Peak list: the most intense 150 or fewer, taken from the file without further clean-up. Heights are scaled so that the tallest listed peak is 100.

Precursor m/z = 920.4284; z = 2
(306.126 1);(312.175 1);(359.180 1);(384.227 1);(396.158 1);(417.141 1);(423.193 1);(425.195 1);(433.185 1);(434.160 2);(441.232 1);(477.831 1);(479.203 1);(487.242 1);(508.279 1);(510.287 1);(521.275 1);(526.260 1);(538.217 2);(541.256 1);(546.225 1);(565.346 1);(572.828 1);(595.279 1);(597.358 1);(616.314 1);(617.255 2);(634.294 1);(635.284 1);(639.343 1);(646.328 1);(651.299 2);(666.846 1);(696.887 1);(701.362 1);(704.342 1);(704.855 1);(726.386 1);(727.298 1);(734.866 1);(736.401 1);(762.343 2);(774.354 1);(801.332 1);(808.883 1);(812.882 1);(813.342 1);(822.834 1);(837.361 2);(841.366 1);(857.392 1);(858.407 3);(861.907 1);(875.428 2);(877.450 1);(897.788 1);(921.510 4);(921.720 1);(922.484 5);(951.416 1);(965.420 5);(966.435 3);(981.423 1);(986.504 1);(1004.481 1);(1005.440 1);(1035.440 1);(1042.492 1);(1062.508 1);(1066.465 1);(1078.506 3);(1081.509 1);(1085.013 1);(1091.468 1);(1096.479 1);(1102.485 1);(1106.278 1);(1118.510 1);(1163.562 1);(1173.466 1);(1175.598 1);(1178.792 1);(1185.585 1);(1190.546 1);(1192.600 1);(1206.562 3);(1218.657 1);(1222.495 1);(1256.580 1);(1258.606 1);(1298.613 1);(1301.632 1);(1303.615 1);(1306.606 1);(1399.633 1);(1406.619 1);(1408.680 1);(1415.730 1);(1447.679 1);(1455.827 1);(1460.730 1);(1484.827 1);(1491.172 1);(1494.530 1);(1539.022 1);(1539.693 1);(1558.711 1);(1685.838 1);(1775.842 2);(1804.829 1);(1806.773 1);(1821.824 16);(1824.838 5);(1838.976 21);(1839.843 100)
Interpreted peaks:
423.19 y3+
538.22 y4+
651.30 y5+
837.36 y7+
965.42 y8+
1078.51 y9+
1206.56 y10+
812.88 y13++
762.34 b6+
875.43 b7+
1118.51 b9+
595.28 b10++
417.14 b4-NH3+
617.26 b5-NH3+
858.41 b7-NH3+
1399.63 b12-H2O+
1839.84 prec+
Putative peptide: QSSMK(lac)QIQDAIDM(ox)EK
Estimated confidence: high
Not ruled out: none close
PTMs: lactylation on K5 and oxidation on M13
Mass error: +1.8 ppm
Explained intensity: 54%
Bond coverage: 9 of 14
Taxon: Mus musculus
Order not fixed by the main ion series: Q1-S2, S3-K5, M13-K15

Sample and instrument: Origin (species): Mus musculus. Kidney tissue ground in liquid nitrogen and lysed in 8 M urea with deacetylase inhibitors (NAM, TSA). Proteins reduced with DTT, alkylated with iodoacetamide and digested with trypsin. Lactyl-lysine peptides enriched, analysed by LC-MS/MS on a timsTOF Pro. The peptides result from digestion with trypsin. The instrument was timsTOF Pro. Multiply charged fragments may be listed at their singly charged m/z, since the data were charge-deconvoluted.